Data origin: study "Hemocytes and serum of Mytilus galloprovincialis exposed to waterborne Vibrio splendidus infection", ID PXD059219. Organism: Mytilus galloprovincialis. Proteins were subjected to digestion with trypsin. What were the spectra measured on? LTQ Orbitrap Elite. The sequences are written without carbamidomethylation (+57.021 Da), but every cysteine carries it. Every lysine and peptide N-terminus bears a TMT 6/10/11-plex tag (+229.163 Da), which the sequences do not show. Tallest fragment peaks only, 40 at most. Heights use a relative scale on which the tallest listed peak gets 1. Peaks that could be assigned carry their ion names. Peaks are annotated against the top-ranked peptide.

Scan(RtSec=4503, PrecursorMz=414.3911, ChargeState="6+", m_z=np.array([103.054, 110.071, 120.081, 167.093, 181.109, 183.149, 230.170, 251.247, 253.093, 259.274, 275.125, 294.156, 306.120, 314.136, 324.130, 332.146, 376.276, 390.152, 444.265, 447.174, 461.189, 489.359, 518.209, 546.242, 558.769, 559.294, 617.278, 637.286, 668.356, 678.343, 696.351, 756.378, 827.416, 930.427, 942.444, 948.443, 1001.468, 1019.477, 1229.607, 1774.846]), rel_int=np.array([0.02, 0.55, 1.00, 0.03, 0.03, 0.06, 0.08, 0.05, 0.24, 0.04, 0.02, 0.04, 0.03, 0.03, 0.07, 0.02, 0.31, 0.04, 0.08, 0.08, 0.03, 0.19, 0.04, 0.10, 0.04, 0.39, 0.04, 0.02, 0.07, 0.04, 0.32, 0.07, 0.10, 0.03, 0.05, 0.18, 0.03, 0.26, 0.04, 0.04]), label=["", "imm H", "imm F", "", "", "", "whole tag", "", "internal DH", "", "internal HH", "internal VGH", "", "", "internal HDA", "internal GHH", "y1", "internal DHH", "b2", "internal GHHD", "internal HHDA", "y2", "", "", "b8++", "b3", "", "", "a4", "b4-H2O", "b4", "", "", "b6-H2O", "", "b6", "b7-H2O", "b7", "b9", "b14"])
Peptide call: VDDHHDAPIVGHHDAFLK
ID confidence: 99%
Calculated mass: 2480.2966 Da
Precursor error: +2.5 ppm
Explained intensity: 85%
Bond coverage: 10 of 17
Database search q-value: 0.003
Measured neutral mass: 2480.303 Da
Termini: one end was not made by the enzyme